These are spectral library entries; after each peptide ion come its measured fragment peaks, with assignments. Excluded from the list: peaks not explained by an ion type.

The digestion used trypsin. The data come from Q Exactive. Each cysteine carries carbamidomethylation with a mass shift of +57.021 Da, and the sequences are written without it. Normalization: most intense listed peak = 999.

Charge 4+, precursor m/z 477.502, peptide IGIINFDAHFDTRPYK
110.072 999 imm. H
120.081 564 imm. F
129.103 338 y1-18
130.086 174 y1-17
136.076 297 imm. Y
143.118 966 a2
147.113 142 y1
171.113 266 b2
181.108 51 AH-28 internal
200.140 34 IN-28 internal
209.104 196 AH internal
228.134 100 IN internal
258.157 28 TR internal
262.118 131 NF internal
263.103 38 FD internal
284.198 28 b3
324.130 38 DAH internal
377.144 60 NFD internal
407.228 90 y3
471.199 81 FDAH internal
533.273 16 b14^3+
567.785 53 y9^2+
625.298 55 y10^2+
664.381 951 y5
698.839 65 y11^2+
755.858 80 y12^2+
779.400 288 y6
926.478 514 y7
1063.531 465 y8
1249.604 65 y10
Reliability: almost certain

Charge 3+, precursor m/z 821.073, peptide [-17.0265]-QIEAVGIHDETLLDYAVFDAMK
101.072 90 imm. Q
102.055 305 imm. E
104.053 188 imm. M
110.072 266 imm. H
120.081 258 imm. F
129.102 231 y1-18
130.086 137 y1-17
136.076 999 imm. Y
147.113 288 y1
197.129 307 a2
207.112 82 b2-18
225.123 213 b2
278.154 82 y2
334.140 175 FDA internal
349.190 195 y3
350.134 103 DYA internal
354.167 473 b3
425.203 420 b4
433.210 82 AVFD internal
464.219 153 y4
611.285 300 y5
710.354 426 y6
781.400 189 y7
944.449 101 y8
1075.511 105 b10
1158.530 581 b11-18
1176.543 135 b11
Reliability: almost certain

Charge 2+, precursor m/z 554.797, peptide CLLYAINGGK
129.103 103 y1-18
130.087 36 y1-17
133.043 166 a1
136.076 153 imm. Y
147.113 59 y1
172.072 29 NG internal
186.125 20 y2-18
187.108 15 y2-17
199.181 26 LL-28 internal
204.135 49 y2
207.113 28 YA-28 internal
227.176 18 LL internal
228.136 17 IN internal
235.107 60 YA internal
246.128 999 a2
249.161 47 LY-28 internal
261.156 159 y3
274.123 241 b2
277.156 81 LY internal
348.193 116 LYA internal
358.174 119 y4-17
375.200 265 y4
387.208 96 b3
471.257 40 y5-17
488.286 115 y5
542.297 14 y6-17
559.323 163 y6
705.356 10 y7-17
722.386 165 y7
835.468 123 y8
Reliability: almost certain

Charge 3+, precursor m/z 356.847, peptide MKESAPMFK
101.108 35 imm. K
104.054 378 imm. M
120.081 874 imm. F
129.103 999 y1-18
130.087 439 y1-17
147.113 672 y1
260.143 32 b2
276.172 110 y2-18
288.118 15 ESA internal
294.182 621 y2
376.170 87 PMF internal
389.183 43 b3
425.223 296 y3
458.207 18 b4-18
476.216 47 b4
522.276 592 y4
547.257 31 b5
Reliability: almost certain

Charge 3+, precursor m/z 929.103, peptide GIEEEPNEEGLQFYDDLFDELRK
101.071 53 imm. Q
102.056 251 imm. E
120.081 150 imm. F
136.076 150 imm. Y
143.118 999 a2
171.113 440 b2
282.145 29 b3-18
298.104 31 EEG-18 internal
299.172 74 GLQ internal
300.155 133 b3
303.214 55 y2
316.115 51 EEG internal
323.136 72 EPN-18 internal
341.146 260 EPN internal
370.125 62 EEE-18 internal
373.134 49 NEE internal
388.136 56 EEE internal
411.188 69 b4-18
416.299 113 y3
429.197 28 b4
470.190 120 EEPN internal
527.210 47 PNEEG internal
545.342 219 y4
660.370 102 y5
807.435 161 y6
920.524 258 y7
1035.550 148 y8
1150.577 127 y9
1313.643 291 y10
1460.702 315 y11
1571.756 93 y12-17
1588.747 153 y12
1701.828 31 y13
1758.865 54 y14
1759.855 95 y14 isotope
2228.033 169 y18
Reliability: almost certain

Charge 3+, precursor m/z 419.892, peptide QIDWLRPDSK
101.071 83 a1
101.108 64 imm. K
112.087 110 imm. R-17
129.102 999 y1-18
130.086 381 y1-17
147.113 451 y1
159.092 754 imm. W
214.155 146 a2
217.118 25 y2-17
224.140 152 b2-18
225.123 89 b2-17
234.145 952 y2
300.119 25 PDS internal
339.168 181 b3-18
349.170 37 y3
358.207 28 y6^2+
369.189 120 RPD internal
415.196 23 IDW internal
428.213 29 y4-18
446.224 140 y4
456.271 63 WLR internal
482.273 347 LRPD internal
504.258 70 b8-17^2+
525.245 26 b4-18
526.237 36 b4-17
571.300 98 DWLR internal
585.305 35 y5-17
602.326 115 y5
697.394 101 y6-18
715.411 335 y6
794.432 107 b6-18
795.418 29 b6-17
901.478 120 y7
1006.506 291 b8-18
1016.531 29 y8
Reliability: almost certain